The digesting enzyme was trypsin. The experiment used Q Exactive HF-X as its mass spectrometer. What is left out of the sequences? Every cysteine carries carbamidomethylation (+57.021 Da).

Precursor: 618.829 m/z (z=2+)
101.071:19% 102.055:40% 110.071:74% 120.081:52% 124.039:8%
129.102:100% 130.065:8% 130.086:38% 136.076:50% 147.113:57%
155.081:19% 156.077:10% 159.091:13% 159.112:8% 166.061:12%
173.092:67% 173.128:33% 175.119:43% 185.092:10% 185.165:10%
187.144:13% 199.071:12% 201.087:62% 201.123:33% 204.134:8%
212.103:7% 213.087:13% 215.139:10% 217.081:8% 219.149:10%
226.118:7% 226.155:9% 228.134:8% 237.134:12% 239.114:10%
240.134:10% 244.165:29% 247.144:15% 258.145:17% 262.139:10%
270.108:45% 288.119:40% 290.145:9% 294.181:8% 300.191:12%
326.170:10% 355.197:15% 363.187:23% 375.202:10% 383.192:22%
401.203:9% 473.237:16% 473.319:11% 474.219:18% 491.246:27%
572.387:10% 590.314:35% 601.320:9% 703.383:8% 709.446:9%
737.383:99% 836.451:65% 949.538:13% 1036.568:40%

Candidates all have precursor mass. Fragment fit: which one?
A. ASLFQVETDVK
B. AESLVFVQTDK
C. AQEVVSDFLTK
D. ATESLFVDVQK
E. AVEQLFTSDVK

Selected: B, AESLVFVQTDK.

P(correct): 99%
Assigned peaks: imm(Q) at 101.07, imm(E) at 102.06, imm(F) at 120.08, y1-18 at 129.10, y1-17 at 130.09, y1 at 147.11, a2 at 173.09, internal SL-28 at 173.13, internal ES-18 at 199.07, b2 at 201.09, internal SL at 201.12, internal ES at 217.08, internal VF-28 at 219.15, internal VQ at 228.13, internal VF at 247.14, y2 at 262.14, b3-18 at 270.11, b3 at 288.12, internal SLV at 300.19, y3 at 363.19, internal FVQ at 375.20, b4-18 at 383.19, b4 at 401.20, y4-18 at 473.24, y4-17 at 474.22, y4 at 491.25, y5 at 590.31, y6 at 737.38, y7 at 836.45, y8 at 949.54, y9 at 1036.57